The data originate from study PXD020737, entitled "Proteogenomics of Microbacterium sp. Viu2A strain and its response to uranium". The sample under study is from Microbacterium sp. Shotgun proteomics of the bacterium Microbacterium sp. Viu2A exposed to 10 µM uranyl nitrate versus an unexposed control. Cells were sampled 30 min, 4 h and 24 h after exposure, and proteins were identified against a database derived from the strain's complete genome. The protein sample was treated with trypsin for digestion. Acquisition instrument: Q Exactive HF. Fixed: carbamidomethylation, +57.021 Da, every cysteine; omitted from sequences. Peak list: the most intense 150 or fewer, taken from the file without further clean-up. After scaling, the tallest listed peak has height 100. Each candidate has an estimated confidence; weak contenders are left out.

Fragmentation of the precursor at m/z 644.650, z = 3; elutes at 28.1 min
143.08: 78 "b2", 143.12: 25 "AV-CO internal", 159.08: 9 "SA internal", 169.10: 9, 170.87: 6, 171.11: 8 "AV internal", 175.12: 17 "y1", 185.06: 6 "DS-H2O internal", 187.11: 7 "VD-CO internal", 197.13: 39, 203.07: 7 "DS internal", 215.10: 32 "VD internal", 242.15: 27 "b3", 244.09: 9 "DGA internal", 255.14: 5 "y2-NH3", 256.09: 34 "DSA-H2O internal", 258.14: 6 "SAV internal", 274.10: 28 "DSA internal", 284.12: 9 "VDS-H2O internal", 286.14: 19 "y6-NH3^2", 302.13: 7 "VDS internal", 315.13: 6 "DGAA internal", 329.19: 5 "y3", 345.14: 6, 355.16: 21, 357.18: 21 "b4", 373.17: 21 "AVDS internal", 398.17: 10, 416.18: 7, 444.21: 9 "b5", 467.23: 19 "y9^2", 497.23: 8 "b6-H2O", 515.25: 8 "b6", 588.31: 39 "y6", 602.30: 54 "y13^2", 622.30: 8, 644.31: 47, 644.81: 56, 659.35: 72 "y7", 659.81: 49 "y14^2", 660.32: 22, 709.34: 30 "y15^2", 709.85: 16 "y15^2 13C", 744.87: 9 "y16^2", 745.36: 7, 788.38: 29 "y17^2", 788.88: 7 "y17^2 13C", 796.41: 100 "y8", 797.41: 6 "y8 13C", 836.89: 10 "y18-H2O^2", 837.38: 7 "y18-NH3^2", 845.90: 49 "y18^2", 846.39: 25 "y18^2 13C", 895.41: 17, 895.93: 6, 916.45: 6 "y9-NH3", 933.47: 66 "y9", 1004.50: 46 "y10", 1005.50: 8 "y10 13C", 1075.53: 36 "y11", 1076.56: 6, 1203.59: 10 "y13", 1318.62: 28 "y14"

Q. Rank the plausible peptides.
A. AAVDSAVDGAAAHHAGTTGPR
Est. probability: 0.99

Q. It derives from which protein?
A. Dihydrolipoamide acetyltransferase component of pyruvate dehydrogenase complex (F6W70_14760, A0AAD3ZYM6, Microbacterium maritypicum), residues 215 to 235; it is shared, with other genes numbering 1.

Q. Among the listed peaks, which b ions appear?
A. b2, b3, b4, b5 and b6.